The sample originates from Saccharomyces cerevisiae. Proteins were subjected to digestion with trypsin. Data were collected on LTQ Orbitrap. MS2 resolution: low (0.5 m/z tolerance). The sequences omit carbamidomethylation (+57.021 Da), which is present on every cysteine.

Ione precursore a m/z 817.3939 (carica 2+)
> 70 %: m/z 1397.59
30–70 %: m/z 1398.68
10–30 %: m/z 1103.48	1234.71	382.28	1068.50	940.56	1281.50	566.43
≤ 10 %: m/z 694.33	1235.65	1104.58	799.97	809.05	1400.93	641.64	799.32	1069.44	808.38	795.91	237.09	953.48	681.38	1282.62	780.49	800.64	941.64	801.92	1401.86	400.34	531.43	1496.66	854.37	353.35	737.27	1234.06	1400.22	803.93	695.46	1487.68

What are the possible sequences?
HVYMYCVDNVLSK(+6) (confidence 99%)

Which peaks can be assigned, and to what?
353.35 is y3 +LSK(+6) | 566.43 is y5 +NV | 681.38 is y6 +D | 780.49 is y7 +V | 940.56 is y8 +C | 1103.48 is y9 +Y | 1234.71 is y10 +M | 1397.59 is y11 +Y | 1496.66 is y12 +V | 237.09 is b2 +HV | 400.34 is b3 +Y | 531.43 is b4 +M | 694.33 is b5 +Y | 854.37 is b6 +C | 953.48 is b7 +V | 1068.50 is b8 +D | 1281.50 is b10 +NV | 382.28 is b3-H2O | 808.38 is prec-H2O++ | 695.46 is b5 iso1 | 941.64 is y8 iso1 | 1069.44 is b8 iso1 | 1104.58 is y9 iso1 | 1235.65 is y10 iso1 | 1282.62 is b10 iso1 | 1398.68 is y11 iso1

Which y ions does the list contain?
y3, y5, y6, y7, y8, y9, y10, y11 and y12.

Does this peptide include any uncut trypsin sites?
Missed cleavages: none.

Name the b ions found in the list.
b2, b3, b4, b5, b6, b7, b8 and b10.

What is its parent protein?
UDP-N-acetylglucosamine pyrophosphorylase (QRI1, P43123), residues 245 to 257.